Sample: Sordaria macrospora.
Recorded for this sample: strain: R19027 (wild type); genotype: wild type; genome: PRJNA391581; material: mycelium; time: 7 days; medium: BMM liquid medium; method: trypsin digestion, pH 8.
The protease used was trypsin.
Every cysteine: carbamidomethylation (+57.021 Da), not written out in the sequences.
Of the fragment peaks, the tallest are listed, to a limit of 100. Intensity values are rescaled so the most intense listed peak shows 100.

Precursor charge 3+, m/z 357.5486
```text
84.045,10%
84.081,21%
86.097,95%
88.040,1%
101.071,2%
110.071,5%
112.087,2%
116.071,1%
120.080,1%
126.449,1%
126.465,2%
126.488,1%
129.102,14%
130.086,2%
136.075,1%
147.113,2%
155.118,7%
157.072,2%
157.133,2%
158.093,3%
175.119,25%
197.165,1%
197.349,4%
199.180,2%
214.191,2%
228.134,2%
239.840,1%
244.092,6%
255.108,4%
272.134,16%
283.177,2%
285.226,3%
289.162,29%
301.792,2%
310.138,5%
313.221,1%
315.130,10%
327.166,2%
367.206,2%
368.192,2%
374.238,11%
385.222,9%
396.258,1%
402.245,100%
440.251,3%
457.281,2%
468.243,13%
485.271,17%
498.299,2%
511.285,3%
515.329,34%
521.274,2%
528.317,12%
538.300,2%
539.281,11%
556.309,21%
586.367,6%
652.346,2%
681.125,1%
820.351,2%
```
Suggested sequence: KIDQALLNR
Conf.: 99%
Mods: none
Bond coverage: 5 of 8
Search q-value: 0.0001
Fragment annotation: immonium Q-NH3 84.045, immonium K-NH3 84.081, immonium L/I 86.097, immonium D 88.040, immonium Q 101.071, immonium R-NH3 112.087, y1-NH3 158.093, y1 175.119, a2 214.191, LN internal 228.134, DQ internal 244.092, y2-NH3 272.134, y2 289.162, DQA internal 315.130, y3-NH3 385.222, y3 402.245, b8-NH3^2+ 440.251, b4-NH3 468.243, b4 485.271, y4-NH3 498.299, y4 515.329, a5 528.317, b5-H2O 538.300, b5-NH3 539.281, b5 556.309, y5 586.367